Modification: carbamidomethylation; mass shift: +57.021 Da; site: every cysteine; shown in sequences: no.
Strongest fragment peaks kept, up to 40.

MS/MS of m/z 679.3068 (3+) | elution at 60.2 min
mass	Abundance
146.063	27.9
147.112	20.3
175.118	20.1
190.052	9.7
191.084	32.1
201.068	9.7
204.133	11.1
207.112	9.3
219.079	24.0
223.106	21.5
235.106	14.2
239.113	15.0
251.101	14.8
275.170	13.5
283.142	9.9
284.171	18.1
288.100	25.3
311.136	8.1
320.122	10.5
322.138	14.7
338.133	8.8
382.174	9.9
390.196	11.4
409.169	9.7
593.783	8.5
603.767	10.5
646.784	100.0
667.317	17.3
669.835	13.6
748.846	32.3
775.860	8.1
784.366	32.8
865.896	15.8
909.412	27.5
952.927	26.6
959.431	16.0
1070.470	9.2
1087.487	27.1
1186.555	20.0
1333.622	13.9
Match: MSSYAYFVQTCREEHK - secure, 99%
Monoisotopic mass: 2034.8928 Da | Error: +2.8 ppm | Explained intensity: 68% | Bonds covered: 12 of 15 | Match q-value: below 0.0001 | Precursor neutral mass: 2034.899 Da
Matched peaks: y12²⁺ = 784.366, y11²⁺ = 748.846, a2 = 191.084, y14²⁺ = 909.412, y8 = 1087.487, y15²⁺ = 952.927, b3-H2O = 288.100, b2 = 219.079, internal SY-CO = 223.106, y1 = 147.112, y9 = 1186.555, y2 = 284.171, y10²⁺ = 667.317, y7 = 959.431, y13²⁺ = 865.896, internal SY = 251.101, internal SYA = 322.138, internal YA = 235.106, y10 = 1333.622, internal SSY-H2O = 320.122, internal YF-CO = 283.142, internal AYF = 382.174, b2-H2O = 201.068, internal SSYA = 409.169, y3²⁺ = 207.112, y8-NH3 = 1070.470, internal SSY = 338.133, y9²⁺ = 593.783, internal YF = 311.136

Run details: The sample derives from Sparus aurata. The sample: material: skin mucus; treatment: hypoxia. Enzymatic digestion was performed using trypsin. What were the spectra measured on? Q Exactive.